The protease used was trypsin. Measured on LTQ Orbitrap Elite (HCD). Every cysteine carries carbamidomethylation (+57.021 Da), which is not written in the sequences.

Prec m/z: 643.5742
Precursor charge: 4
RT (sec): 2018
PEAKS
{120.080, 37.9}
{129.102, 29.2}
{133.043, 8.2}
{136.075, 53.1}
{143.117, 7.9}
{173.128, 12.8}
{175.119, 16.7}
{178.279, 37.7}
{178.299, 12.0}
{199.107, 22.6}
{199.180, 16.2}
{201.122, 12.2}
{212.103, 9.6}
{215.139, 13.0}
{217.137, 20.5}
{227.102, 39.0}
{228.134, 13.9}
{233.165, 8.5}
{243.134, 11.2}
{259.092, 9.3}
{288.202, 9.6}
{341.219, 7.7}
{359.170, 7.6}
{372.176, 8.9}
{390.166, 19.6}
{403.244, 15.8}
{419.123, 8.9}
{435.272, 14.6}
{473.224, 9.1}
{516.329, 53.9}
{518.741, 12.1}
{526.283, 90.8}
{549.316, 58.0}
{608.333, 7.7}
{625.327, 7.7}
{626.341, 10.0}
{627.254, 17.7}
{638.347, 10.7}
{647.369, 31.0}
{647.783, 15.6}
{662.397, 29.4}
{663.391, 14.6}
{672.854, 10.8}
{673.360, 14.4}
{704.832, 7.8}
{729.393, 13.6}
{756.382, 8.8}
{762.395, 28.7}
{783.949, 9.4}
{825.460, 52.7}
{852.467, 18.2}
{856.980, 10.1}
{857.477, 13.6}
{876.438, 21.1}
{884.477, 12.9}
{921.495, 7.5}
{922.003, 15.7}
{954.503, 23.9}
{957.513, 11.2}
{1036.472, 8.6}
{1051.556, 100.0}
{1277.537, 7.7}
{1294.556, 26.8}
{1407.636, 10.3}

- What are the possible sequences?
  RVFIMDNCEELIPEYLNFIR, high, 99%

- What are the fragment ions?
  b2-NH3 2+	120.08
imm C(cam)	133.04
imm Y	136.08
y1	175.12
internal PE-CO	199.11
internal EL-CO	215.14
internal PE	227.10
internal LN	228.13
internal EL	243.13
internal EE	259.09
y2	288.20
internal EEL	372.18
internal PEY	390.17
b3	403.24
internal CEE	419.12
y3	435.27
b4	516.33
b8 2+	518.74
y8 2+	526.28
y4	549.32
b5	647.37
b10 2+	647.78
y5	662.40
b6	762.40
y6	825.46
b7	876.44
y7	954.50
b8	1036.47
y8	1051.56
b10-NH3	1277.54
b10	1294.56
b11	1407.64

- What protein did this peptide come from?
  Heat shock protein HSP 90-alpha (Hsp90aa1, P07901), residues 368 to 387.

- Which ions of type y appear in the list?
  y1, y2, y3, y4, y5, y6, y7 and y8.

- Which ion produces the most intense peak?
  m/z 1051.556 = y8; the last 8 residues (PEYLNFIR), charge 1+.